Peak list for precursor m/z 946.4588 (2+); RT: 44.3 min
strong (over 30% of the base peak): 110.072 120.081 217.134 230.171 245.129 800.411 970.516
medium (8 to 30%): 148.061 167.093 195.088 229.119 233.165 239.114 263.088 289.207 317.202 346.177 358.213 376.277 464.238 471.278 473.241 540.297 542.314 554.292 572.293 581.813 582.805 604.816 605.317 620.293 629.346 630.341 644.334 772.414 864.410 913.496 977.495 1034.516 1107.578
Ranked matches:
1) [TMT6plex]-SM[Oxidation]AASGNLGHTPFLDE 0.99
Chemical formula: C78[13C]4H127N20[15N]O28S; Calculated mass: 1890.8985 Da; Backbone bonds with an ion: 8 of 15; From protein: Cytochrome b-c1 complex subunit 2, mitochondrial (Uqcrc2, Q9DB77); Position in protein: 437-452; Precursor neutral mass: 1890.903 Da; Termini: one end was not made by the enzyme
Interpreted peaks:
110.072	immonium H
230.171	whole tag
970.516	b9-CH4SO
800.411	b7-CH4SO
120.081	immonium F
473.241	internal PFLD
620.293	y5
317.202	b1
1034.516	b9
471.278	b3-CH4SO
864.410	b7
358.213	internal PFL
263.088	y2
913.496	b8-CH4SO
542.314	b4-CH4SO
289.207	a1
346.177	internal TPF
148.061	y1
977.495	b8
629.346	b5-CH4SO
464.238	b2
1107.578	b10-CH4SO

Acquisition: Organism(s): Mus musculus. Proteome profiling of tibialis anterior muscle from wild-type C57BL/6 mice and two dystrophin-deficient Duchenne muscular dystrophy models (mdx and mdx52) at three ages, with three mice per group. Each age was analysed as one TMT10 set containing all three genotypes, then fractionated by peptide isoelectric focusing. Experimental condition: strain: C57BL/6 background; material: tibialis anterior muscle; health: mixed: healthy and Duchenne muscular dystrophy models; time: 16 weeks of age; multiplexed genotypes: wild type, mdx, mdx52 (3 mice each); fraction: IEF fraction 56. For digestion, trypsin was used. Instrument used: Q Exactive. Fragmentation used: HCD.